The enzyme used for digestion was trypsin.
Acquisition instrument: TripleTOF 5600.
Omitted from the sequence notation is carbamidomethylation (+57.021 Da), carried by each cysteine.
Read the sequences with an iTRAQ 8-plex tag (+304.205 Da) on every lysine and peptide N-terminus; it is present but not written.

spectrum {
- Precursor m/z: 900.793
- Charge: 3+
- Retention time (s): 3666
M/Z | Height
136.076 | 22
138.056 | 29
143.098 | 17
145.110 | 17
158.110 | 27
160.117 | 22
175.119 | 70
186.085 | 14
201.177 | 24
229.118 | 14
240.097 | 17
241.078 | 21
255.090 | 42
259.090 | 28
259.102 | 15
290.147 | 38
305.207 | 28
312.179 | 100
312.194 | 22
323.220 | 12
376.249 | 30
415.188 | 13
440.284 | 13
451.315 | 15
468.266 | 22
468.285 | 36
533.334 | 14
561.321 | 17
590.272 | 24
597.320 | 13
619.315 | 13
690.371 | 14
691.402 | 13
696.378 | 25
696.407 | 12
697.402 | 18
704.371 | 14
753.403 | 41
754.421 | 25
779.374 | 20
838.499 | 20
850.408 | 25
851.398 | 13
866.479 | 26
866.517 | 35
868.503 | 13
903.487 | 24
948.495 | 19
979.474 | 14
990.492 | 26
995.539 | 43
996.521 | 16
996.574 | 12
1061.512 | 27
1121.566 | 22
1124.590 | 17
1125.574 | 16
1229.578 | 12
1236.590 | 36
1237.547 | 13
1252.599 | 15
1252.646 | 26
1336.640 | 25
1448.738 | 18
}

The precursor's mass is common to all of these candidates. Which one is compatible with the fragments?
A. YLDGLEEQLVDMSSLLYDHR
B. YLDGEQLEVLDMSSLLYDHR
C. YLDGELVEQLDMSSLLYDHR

Chosen: A (YLDGLEEQLVDMSSLLYDHR). Totals of matched b and y ions: 12 for A, 9 for B and 8 for C.

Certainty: high, 99%
Fragment annotation: imm. Y at 136.08, y1 at 175.12, y2 at 312.18, a1 at 440.28, y4 at 590.27, b3 at 696.38, b4 at 753.40, a5 at 838.50, b5 at 866.48, y8 at 990.49, b6 at 995.54, b7 at 1124.59, y10 at 1236.59, b8 at 1252.65, y12 at 1448.74